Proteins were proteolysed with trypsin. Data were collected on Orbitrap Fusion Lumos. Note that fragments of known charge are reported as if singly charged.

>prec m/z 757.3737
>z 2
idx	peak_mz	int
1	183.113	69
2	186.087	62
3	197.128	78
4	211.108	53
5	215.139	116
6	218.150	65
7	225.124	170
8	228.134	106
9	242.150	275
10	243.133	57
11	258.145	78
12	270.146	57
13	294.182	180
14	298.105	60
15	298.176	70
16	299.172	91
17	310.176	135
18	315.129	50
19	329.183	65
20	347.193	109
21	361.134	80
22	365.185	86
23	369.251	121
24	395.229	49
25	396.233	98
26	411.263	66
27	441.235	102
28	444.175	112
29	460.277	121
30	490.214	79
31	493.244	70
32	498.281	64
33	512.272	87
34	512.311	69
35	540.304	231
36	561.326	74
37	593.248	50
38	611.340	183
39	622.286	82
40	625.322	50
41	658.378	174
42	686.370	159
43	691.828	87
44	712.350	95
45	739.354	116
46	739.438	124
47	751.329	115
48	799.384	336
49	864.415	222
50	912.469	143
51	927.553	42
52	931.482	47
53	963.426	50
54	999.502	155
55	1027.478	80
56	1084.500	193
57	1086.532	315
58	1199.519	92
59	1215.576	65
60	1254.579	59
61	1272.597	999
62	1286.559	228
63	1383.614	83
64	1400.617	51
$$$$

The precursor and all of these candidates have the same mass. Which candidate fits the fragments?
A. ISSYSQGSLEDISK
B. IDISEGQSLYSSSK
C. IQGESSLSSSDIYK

Which one? C, IQGESSLSSSDIYK.

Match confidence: confident
Peak assignments: 225.124 (b_2-NH3), 242.150 (b_2), 299.172 (b_3), 310.176 (y_2), 315.129 (int. QGE), 361.134 (int. GESS), 625.322 (y_5), 691.828 (y_13-H2O²⁺), 712.350 (y_6), 799.384 (y_7), 912.469 (y_8), 999.502 (y_9), 1086.532 (y_10), 1215.576 (y_11), 1254.579 (y_12-H2O), 1272.597 (y_12)